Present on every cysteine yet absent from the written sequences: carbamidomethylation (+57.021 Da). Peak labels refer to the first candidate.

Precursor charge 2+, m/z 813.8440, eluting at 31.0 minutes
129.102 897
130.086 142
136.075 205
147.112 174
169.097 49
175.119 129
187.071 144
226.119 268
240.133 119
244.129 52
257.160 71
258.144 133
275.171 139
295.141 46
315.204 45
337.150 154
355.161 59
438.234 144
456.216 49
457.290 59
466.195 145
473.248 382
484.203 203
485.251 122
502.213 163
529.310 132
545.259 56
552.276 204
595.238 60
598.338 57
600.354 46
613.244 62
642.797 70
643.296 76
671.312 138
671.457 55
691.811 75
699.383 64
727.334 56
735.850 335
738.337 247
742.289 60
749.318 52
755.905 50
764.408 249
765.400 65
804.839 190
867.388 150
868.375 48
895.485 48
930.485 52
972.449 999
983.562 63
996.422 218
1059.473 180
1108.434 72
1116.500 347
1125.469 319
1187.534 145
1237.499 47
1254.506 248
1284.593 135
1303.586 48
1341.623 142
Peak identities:
147.112 → y(1) +K
275.171 → y(2) +Q
438.234 → y(3) +Y
552.276 → y(4) +N
738.337 → y(6) +GE
867.388 → y(7) +E
996.422 → y(8) +E
1125.469 → y(9) +E
1254.506 → y(10) +E
691.811 → y(11)^2+ +K
749.318 → y(12)^2+ +D
502.213 → b(4)
129.102 → y(1)-H2O
130.086 → y(1)-NH3
257.160 → y(2)-H2O
258.144 → y(2)-NH3
1108.434 → y(9)-NH3
355.161 → b(3)-H2O
484.203 → b(4)-H2O
613.244 → b(5)-H2O
742.289 → b(6)-H2O
804.839 → precursor-H2O^2+
136.075 → Y immonium
Peptide candidates:
1. EDKEEEEGENYQK, 0.99
Calculated monoisotopic mass: 1625.6693 Da | Mass error: +2.6 ppm | Intensity explained: 43% | Backbone bonds with an ion: 11 of 12 | Neutral mass: 1625.673 Da | Order not shown by the fragments: G8-E9

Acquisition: Species in the dataset: Macaca mulatta and Rattus norvegicus. Sample details: material: dorsolateral prefrontal cortex; time: 25.3 years of age; age group: aged; extract: heat-stable fraction, total lysate (unenriched). Digestion: trypsin. Acquisition was done on Q Exactive.